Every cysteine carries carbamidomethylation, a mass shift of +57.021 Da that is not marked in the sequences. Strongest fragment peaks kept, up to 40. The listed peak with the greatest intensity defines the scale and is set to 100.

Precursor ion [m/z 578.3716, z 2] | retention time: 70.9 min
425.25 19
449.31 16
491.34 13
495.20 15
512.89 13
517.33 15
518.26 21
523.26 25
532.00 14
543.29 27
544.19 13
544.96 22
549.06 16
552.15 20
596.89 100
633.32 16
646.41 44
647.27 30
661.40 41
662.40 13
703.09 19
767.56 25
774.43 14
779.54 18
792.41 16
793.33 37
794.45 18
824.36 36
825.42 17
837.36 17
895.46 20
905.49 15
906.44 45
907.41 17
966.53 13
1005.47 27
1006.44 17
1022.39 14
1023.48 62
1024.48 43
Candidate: K(+4)GAAYGLAGLVK(+4) [high, 99%]
Mods: a SILAC label on K1 and a SILAC label on K12; Molecular formula: C53H82[2H]8N14O14; Theoretical neutral mass: 1154.7263 Da; Mass error: +2.0 ppm; Cleavages seen: 10 of 11; Protein: Stalled ribosome sensor GCN1 (GCN1, Q92616); Position in protein: 1395-1406; Taxon: Homo sapiens
Marked peaks: y5 (491.34), b5 (495.20), b6 (552.15), y7 (661.40), y7 isotope (662.40), b9 (793.33), b9 isotope (794.45), y8 (824.36), y8 isotope (825.42), y9 (895.46), b10 (906.44), b10 isotope (907.41), y10 (966.53), b11 (1005.47), y11 (1023.48), y11 isotope (1024.48)

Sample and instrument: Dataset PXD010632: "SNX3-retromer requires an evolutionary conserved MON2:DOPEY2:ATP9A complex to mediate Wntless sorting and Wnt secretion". The biological material was derived from Homo sapiens. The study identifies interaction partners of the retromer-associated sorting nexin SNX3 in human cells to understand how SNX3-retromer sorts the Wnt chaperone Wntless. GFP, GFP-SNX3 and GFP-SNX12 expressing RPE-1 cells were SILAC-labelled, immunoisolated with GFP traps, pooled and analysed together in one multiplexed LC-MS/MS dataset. Experimental condition: strain: RPE-1; material: cell lysate; extract: GFP nanotrap immunoprecipitation; silac channels: GFP (light), GFP-SNX3 (medium), GFP-SNX12 (heavy). Digest: trypsin. Spectra were acquired by CID fragmentation; the instrument was LTQ Orbitrap Velos. Low-resolution MS/MS; allow 0.5 m/z on fragment masses.